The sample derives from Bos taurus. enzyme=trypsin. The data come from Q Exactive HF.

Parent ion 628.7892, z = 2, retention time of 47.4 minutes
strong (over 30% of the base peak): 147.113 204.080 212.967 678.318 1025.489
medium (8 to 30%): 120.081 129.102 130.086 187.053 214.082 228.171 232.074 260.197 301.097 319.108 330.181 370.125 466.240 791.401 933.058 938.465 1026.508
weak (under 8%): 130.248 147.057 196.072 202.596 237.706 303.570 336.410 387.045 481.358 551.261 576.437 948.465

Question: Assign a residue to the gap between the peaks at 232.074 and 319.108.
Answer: gap=87.034; residue=serine (S); residue mass=87.032

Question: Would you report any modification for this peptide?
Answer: Yes. To be listed: propionamide on C2.

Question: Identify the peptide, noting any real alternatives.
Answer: GC[+71.0371]SFLPDQYR
Estimated confidence: 99%

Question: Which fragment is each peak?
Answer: [(466.240, "y3+ +QYR"), (678.318, "y5+ +PD"), (791.401, "y6+ +L"), (938.465, "y7+ +F"), (1025.489, "y8+ +S"), (232.074, "b2+ +GC[+71.0371]"), (319.108, "b3+ +S"), (301.097, "b3-H2O+"), (204.080, "a2+"), (120.081, "immonium F")]

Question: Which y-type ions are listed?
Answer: y3, y5, y6, y7 and y8.